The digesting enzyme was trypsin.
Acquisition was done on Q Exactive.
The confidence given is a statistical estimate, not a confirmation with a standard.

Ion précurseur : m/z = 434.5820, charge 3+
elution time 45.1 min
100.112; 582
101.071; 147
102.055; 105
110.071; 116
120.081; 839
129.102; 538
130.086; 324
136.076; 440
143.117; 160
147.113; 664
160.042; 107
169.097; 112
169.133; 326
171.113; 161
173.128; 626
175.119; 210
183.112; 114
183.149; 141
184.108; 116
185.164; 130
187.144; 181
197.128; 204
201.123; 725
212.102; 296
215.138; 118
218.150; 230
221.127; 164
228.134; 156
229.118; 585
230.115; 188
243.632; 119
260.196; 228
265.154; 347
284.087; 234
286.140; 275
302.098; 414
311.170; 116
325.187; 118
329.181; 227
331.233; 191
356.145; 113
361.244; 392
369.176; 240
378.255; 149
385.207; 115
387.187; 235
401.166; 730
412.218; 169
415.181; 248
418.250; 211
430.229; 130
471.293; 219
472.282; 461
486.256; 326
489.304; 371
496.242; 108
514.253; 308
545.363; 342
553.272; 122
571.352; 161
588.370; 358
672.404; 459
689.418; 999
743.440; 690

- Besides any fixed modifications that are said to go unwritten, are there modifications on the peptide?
  No, none to report.

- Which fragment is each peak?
  y6: 689.418
b4: 401.166
a2: 201.123
y1: 147.113
b2: 229.118
y1-H2O: 129.102
internal EGD: 302.098
y3: 361.244
y4: 489.304
y5: 588.370
a5: 486.256
y1-NH3: 130.086
b5: 514.253
b3: 286.140
internal EGDI: 415.181
internal EGD-H2O: 284.087
y2: 260.196
internal TVQ: 329.181
y4-H2O: 471.293
immonium Q: 101.071
internal TVQT: 430.229
internal TVQ-H2O: 311.170
internal GDIV: 385.207
b5-H2O: 496.242
immonium E: 102.055

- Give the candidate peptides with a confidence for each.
  VEGDIVTVQTLK
Chance of being right: 99%
Lower-ranked matches: -

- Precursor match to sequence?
  Since the calculated m/z is 434.5819, the error works out to +0.3 ppm.